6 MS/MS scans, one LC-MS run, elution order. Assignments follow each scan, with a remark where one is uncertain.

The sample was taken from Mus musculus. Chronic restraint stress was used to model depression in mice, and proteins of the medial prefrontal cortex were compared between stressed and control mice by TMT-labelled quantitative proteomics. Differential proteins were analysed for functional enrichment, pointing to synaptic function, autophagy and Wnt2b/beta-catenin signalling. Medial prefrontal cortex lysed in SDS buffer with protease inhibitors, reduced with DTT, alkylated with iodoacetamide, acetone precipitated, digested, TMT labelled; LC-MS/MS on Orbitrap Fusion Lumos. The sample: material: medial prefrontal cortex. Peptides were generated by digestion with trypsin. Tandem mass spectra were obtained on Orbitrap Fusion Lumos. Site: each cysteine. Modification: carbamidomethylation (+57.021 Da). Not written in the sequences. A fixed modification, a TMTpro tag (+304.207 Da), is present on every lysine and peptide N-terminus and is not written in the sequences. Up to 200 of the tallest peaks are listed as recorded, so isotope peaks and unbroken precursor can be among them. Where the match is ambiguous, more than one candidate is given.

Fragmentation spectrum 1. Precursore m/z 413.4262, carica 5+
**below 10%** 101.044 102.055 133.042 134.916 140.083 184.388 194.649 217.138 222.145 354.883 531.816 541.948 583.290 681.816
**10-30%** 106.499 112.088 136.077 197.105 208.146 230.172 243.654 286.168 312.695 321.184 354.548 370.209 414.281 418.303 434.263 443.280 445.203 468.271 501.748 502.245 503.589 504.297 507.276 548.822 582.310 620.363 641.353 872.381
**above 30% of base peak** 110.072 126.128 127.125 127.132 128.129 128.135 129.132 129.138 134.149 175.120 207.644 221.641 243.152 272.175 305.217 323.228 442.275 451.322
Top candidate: no confident match

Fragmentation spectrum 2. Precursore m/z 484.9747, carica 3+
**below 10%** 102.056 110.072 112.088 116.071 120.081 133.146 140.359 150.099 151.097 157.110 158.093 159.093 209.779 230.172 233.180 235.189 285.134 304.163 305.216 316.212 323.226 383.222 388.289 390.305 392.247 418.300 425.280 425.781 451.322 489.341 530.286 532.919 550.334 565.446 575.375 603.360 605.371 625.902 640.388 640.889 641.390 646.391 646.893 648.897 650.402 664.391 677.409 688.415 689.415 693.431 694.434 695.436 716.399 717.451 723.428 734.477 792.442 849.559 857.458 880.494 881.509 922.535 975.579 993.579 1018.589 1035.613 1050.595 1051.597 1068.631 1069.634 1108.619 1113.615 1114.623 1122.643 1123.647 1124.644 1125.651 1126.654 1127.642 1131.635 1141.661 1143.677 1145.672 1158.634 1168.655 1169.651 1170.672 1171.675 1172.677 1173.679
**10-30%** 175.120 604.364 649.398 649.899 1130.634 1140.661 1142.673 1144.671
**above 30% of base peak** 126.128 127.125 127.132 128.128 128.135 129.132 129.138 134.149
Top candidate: IADLKER
Probability: 0.80
Alternative assignments: none found
What each peak is:
102.056: E immonium
112.088: R-NH3 immonium
126.128: reporter ion
127.125: reporter ion
127.132: reporter ion
128.128: reporter ion
128.135: reporter ion
129.132: reporter ion
129.138: reporter ion
133.146: reporter ion
134.149: reporter ion
157.110: y(1)-H2O
158.093: y(1)-NH3
175.120: y(1)
304.163: y(2)
305.216: tag ion
390.305: a(1)
418.300: b(1)
425.280: y(4) 2+
425.781: y(4) 2+ isotope
489.341: b(2)
575.375: b(5) 2+
604.364: b(3)
605.371: b(3) isotope
717.451: b(4)
849.559: y(4)
1018.589: y(6)-NH3
1035.613: y(6)

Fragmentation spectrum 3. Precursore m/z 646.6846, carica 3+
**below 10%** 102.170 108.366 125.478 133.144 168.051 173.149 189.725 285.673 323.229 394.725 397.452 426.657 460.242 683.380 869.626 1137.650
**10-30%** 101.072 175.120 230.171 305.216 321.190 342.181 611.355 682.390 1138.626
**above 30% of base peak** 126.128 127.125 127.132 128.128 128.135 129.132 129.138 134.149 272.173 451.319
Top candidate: not identified

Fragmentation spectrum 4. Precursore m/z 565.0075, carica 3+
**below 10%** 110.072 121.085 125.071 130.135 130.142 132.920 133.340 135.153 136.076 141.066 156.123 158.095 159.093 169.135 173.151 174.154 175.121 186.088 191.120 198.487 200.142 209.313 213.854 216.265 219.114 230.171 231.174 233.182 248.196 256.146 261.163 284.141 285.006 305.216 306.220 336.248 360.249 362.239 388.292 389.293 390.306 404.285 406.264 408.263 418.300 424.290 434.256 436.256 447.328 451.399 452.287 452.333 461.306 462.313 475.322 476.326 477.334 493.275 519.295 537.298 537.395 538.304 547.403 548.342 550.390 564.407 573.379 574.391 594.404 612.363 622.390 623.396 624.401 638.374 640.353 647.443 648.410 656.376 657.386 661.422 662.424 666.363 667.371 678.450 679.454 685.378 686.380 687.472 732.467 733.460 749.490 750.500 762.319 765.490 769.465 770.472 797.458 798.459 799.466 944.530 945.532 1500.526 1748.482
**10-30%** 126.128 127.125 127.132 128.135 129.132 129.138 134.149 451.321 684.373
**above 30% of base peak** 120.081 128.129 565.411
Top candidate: MTFLFANLK
Probability: 0.98
Alternative assignments: none found
Molecular formula: C68[13C]14H131N13[15N]4O18S
What each peak is:
120.081: F immonium
121.085: F immonium isotope
126.128: reporter ion
127.125: reporter ion
127.132: reporter ion
128.129: reporter ion
128.135: reporter ion
129.132: reporter ion
129.138: reporter ion
130.135: reporter ion
130.142: reporter ion
134.149: reporter ion
135.153: reporter ion
186.088: internal AN
191.120: internal FA-CO
219.114: internal FA
261.163: internal FL
305.216: tag ion
306.220: tag ion isotope
408.263: a(1)
436.256: b(1)
451.321: y(1)
519.295: b(2)-H2O
656.376: a(3)
661.422: y(3)-NH3
662.424: y(3)-NH3 isotope
666.363: b(3)-H2O
667.371: b(3)-H2O isotope
678.450: y(3)
679.454: y(3) isotope
684.373: b(3)
685.378: b(3) isotope
686.380: b(3) 2nd isotope
732.467: y(4)-NH3
749.490: y(4)
750.500: y(4) isotope
769.465: a(4)
770.472: a(4) isotope
797.458: b(4)
798.459: b(4) isotope
799.466: b(4) 2nd isotope
944.530: b(5)
945.532: b(5) isotope

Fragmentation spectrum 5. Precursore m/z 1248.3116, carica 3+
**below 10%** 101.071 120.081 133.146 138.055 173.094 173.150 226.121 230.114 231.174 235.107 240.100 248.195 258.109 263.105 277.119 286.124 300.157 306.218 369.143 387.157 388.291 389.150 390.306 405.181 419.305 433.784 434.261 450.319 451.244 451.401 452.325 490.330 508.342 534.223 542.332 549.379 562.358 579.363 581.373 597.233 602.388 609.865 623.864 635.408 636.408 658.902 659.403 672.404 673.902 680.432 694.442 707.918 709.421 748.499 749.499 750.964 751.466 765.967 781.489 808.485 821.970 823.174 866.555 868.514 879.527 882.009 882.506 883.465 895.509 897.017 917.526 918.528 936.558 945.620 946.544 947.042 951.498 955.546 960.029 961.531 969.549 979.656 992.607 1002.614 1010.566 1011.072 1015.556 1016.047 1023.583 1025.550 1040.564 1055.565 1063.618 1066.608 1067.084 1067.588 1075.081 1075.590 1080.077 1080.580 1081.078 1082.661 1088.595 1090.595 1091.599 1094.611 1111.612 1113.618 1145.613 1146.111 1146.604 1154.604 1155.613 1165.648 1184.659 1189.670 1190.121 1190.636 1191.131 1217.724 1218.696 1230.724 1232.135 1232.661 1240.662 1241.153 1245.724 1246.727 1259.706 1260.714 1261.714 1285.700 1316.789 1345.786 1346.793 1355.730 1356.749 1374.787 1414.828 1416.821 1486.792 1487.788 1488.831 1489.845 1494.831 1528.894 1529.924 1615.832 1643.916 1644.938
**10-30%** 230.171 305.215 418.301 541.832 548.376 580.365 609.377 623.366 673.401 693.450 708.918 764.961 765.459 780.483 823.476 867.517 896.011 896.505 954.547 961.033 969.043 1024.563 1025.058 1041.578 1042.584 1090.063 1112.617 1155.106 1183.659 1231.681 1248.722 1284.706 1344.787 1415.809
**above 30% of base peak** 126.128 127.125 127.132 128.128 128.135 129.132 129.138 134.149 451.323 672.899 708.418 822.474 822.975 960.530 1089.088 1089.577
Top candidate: unidentified

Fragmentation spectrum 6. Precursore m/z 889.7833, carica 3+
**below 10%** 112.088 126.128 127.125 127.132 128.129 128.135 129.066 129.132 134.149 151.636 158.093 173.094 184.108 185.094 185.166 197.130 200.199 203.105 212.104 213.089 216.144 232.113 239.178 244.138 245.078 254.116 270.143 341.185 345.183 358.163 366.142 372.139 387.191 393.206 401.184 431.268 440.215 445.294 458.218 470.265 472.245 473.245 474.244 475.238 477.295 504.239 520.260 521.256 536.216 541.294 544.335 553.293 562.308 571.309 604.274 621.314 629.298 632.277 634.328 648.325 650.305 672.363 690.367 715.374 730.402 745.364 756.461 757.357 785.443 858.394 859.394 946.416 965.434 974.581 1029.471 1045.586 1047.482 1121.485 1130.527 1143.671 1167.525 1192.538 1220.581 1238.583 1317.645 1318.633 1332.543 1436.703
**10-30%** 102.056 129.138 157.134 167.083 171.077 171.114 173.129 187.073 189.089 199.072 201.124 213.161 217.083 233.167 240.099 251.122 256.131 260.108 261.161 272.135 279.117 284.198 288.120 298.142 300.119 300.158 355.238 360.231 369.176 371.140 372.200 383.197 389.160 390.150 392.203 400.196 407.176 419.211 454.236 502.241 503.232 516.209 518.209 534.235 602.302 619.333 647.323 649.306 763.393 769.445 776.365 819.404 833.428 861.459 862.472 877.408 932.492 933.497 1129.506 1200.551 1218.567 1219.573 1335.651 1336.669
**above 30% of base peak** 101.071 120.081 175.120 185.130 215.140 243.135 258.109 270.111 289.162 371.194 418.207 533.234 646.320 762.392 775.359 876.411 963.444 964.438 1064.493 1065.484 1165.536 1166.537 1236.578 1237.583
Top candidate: not identified